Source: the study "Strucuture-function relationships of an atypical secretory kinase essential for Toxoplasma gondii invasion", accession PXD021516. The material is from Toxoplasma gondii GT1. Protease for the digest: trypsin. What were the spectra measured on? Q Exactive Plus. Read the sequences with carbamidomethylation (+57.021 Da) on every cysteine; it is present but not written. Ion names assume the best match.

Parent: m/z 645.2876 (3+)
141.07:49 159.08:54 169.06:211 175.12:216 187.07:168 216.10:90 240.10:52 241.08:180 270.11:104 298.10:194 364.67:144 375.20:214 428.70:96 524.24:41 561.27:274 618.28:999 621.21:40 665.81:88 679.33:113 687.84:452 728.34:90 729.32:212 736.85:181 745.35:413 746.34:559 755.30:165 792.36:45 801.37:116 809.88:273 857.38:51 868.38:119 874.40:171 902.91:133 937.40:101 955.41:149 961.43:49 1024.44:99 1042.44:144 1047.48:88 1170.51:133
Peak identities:
159.08 a2
169.06 b2-H2O
175.12 y1
187.07 b2
216.10 int SQ
298.10 b3-H2O
364.67 y7-H2O++
375.20 y3
428.70 y8-H2O++
561.27 y5
618.28 y6
679.33 y13-NH3++
687.84 y13++
729.32 y7-NH3
736.85 y14-NH3++
745.35 y14++
746.34 y7
755.30 b7-H2O
809.88 y15++
857.38 y8-NH3
868.38 b8-H2O
874.40 y8
902.91 y17++
955.41 b9-H2O
961.43 y9
1042.44 b10-H2O
1170.51 b11-H2O
Candidate: EGEEDGRLSSQQGGEAER (prob. 99%)
Elemental formula: C74H120N26O35
Monoisotopic mass: 1932.8409 Da
Error: +0.0 ppm
Share of listed intensity explained: 85%
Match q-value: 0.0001
Protein: WD domain, G-beta repeat-containing protein (TGGT1_311400, S7UT11)
Residues: 755-772
Organism: Toxoplasma gondii
Measured neutral mass: 1932.841 Da
Residues whose order the peaks leave open: G6-S9, G14-E15, A16-E17